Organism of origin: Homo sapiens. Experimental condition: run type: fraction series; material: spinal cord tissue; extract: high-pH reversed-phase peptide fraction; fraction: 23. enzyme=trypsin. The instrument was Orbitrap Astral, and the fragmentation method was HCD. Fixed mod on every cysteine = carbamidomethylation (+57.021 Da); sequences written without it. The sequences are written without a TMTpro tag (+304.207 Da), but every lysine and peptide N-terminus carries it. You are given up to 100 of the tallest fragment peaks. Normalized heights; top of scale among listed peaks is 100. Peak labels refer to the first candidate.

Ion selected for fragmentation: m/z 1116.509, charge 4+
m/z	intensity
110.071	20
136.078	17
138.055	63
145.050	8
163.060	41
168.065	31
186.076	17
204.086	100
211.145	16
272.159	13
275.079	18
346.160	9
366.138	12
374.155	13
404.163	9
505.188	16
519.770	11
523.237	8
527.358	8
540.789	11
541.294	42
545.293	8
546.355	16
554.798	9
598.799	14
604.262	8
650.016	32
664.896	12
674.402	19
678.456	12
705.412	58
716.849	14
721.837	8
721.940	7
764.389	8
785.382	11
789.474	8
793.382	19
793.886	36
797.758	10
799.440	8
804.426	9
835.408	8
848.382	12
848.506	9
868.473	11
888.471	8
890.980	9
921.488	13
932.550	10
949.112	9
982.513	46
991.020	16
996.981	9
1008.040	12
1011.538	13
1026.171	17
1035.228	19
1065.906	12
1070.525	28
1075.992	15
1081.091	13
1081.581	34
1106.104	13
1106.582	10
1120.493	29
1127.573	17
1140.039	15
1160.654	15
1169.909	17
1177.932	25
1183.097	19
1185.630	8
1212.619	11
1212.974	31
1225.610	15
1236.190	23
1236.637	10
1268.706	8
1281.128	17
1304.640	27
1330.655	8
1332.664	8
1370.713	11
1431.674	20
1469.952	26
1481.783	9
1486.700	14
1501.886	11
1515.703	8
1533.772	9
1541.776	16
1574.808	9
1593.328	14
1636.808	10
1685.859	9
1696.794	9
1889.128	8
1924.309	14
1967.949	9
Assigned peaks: no ion series assigned
Candidates, best first: unknown
Neutral mass: 4462.007 Da